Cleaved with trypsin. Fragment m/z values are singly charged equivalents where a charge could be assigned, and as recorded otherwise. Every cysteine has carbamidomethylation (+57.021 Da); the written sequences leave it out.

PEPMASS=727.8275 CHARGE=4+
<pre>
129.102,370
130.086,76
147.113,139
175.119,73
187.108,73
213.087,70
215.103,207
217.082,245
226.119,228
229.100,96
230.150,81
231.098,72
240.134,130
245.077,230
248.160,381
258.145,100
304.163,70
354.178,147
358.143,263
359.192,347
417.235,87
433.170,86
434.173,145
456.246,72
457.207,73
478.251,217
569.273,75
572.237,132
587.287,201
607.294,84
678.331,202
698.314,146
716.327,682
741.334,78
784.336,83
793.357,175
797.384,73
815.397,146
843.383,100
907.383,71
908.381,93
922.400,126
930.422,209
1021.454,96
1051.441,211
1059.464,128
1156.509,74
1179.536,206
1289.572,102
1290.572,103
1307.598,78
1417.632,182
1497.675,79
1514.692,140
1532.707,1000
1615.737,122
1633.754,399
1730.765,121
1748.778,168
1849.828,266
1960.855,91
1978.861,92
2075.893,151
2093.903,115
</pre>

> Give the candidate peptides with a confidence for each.
KETPMEVDETDTPQQKEEDAETETK (confidence 0.99)

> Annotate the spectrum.
y1+ +K (147.113), y2+ +T (248.160), y4+ +TE (478.251), y5+ +E (607.294), y6+ +A (678.331), y7+ +D (793.357), y8+ +E (922.400), y9+ +E (1051.441), y10+ +K (1179.536), y11+ +Q (1307.598), y13+ +PQ (1532.707), y14+ +T (1633.754), y15+ +D (1748.778), y16+ +T (1849.828), y17+ +E (1978.861), y18+ +D (2093.903), b2+ +KE (258.145), b3+ +T (359.192), b4+ +P (456.246), b5+ +M (587.287), b6+ +E (716.327), b7+ +V (815.397), b8+ +D (930.422), b9+ +E (1059.464), y1-H2O+ (129.102), y1-NH3+ (130.086), y11-NH3+ (1290.572), y12-H2O+ (1417.632), y13-H2O+ (1514.692), y14-H2O+ (1615.737), y15-H2O+ (1730.765), y17-H2O+ (1960.855), y18-H2O+ (2075.893), b2-H2O+ (240.134), b5-H2O+ (569.273), b6-H2O+ (698.314), b7-H2O+ (797.384), a2+ (230.150), internal VD-CO (187.108), internal ET-H2O (213.087), internal VD (215.103), internal TD (217.082), internal PQ (226.119), internal PM (229.100), internal ET (231.098), internal DE (245.077), internal PQQ (354.178), internal PME (358.143), internal PMEVD (572.237)

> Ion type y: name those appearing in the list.
y1, y2, y4, y5, y6, y7, y8, y9, y10, y11, y13, y14, y15, y16, y17 and y18.

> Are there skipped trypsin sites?
2 in total, after K1 and K16.

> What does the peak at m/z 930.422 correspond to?
The ion observed at m/z 930.422 is b8+. It represents the first 8 residues (KETPMEVD), charge 1+.